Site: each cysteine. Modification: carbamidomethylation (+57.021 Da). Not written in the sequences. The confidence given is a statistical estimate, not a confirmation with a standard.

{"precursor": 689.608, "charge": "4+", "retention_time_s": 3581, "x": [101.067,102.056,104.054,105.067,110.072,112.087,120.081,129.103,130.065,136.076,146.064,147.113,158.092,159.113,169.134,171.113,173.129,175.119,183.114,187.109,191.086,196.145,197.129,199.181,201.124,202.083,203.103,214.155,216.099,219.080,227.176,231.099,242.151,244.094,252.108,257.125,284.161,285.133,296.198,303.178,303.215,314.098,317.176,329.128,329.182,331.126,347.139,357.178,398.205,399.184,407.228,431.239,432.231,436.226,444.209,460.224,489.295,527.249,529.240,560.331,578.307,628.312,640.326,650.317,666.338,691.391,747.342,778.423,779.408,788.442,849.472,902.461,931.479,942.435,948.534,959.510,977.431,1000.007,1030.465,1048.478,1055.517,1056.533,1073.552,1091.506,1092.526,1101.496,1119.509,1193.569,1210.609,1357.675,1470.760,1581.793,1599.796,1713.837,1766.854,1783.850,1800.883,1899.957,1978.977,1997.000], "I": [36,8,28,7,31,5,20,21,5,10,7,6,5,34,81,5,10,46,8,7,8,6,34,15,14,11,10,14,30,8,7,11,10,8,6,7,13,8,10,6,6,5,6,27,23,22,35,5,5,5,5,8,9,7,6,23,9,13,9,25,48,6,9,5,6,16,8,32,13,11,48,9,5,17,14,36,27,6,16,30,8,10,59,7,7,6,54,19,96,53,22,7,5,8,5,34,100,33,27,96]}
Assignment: MSQLISVPVSNELFHNGNVEAWKR
Probability correct: 0.99
Mods: none | Molecular formula: C122H191N35O36S | Cleavages seen: 18 of 23 | Source protein: Uncharacterized protein (FUT82_10540, A0A0B7GX27) | Protein positions: 234-257 | Order not shown by the fragments: M1-S2, I5-V7, G17-N18, V19-E20
Peak annotations: 1800.883 (y15), 1210.609 (y10), 1997.000 (y17), 169.134 (int VP-28), 1073.552 (y9), 1357.675 (y11), 175.119 (y1), 959.510 (y8), 347.139 (b3), 197.129 (int VP), 159.113 (int SV-28), 1783.850 (y15-17), 1899.957 (y16), 110.072 (immonium H), 216.099 (int SQ), 104.054 (immonium M), 329.128 (b3-18), 1978.977 (y17-18), 560.331 (y4), 460.224 (b4), 329.182 (int SQL), 1470.760 (y12), 331.126 (int SNE), 120.081 (immonium F), 199.181 (int LI-28), 201.124 (int IS), 214.155 (int QL-28), 527.249 (int PVSNE), 284.161 (int SVP), 788.442 (y6), 202.083 (int SN), 296.198 (int VPV), 1056.533 (y9-17), 242.151 (int QL), 173.129 (int IS-28), 432.231 (a4), 489.295 (y3), 640.326 (int PVSNEL), 191.086 (a2), 1713.837 (y14), 102.056 (immonium E), 219.080 (b2), 183.114 (int IS-18), 244.094 (int NE), 285.133 (int FH), 1581.793 (y13-18), 227.176 (int LI), 187.109 (int SV), 252.108 (int HN), 666.338 (y17(3+)), 444.209 (int SNEL), 303.215 (y2), 1599.796 (y13), 357.178 (int NEL), 158.092 (y1-17), 112.087 (immonium R-17), 398.205 (int PVSN)
Probably mixed in: TEAERFDQAAVASIFQAGR, charge 3, m/z 689.68; its peaks: 231.099 (b2), 303.178 (y3), 431.239 (y4), 578.307 (y5), 691.391 (y6), 778.423 (y7), 977.431 (b8), 1119.509 (b10)

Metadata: The sample: material: cell pellet. Protein digestion was performed with trypsin. For these measurements the instrument was Q Exactive.